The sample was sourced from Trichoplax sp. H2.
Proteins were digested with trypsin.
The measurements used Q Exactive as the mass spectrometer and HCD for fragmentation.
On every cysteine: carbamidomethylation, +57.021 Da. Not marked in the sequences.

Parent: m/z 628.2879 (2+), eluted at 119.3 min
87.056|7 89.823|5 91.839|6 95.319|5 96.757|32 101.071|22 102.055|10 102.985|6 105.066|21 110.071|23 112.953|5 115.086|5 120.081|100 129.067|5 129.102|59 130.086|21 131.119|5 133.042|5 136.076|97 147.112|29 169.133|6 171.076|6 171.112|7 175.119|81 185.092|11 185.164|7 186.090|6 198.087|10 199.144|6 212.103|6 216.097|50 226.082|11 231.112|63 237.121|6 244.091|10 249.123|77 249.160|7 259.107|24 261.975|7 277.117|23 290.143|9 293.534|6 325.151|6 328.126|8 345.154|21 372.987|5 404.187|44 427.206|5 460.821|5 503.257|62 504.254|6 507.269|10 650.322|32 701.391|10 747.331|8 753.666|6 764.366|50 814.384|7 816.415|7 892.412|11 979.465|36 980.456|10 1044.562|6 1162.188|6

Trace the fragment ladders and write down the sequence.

The precursor ion (m/z 628.2879, charge 2+) has a neutral mass of 1254.561 Da.

Series: y; read from: C-terminus; start: water plus a proton (19.018):
y1 175.119: +156.101 = R
y2 290.143: +115.024 = D
y3 404.187: +114.044 = N
y4 503.257: +99.070 = V
y5 650.322: +147.065 = F
y6 764.366: +114.044 = N
y7 892.412: +128.046 = Q
Going from the last y ion to the whole peptide (MH+): 363.16 = a gap of unknown composition

Combined: [363.16 Da]QNFVNDR. These steps give only the mass of each gap.

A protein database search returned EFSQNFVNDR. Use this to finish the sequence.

The gap of 363.16 is EFS, calculated 363.143.
Whole peptide: calculated 1254.563 Da, measured 1254.561.

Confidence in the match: 99%
Annotated peaks:
- imm(N), 87.06
- imm(Q), 101.07
- a1, 102.06
- imm(F), 120.08
- y1, 175.12
- SQ-H2O internal, 198.09
- SQ internal, 216.10
- a2, 249.12
- b2-H2O, 259.11
- b2, 277.12
- y2, 290.14
- y3, 404.19
- y4, 503.26
- y5, 650.32
- y6-NH3, 747.33
- y6, 764.37
- y7, 892.41
- y8, 979.47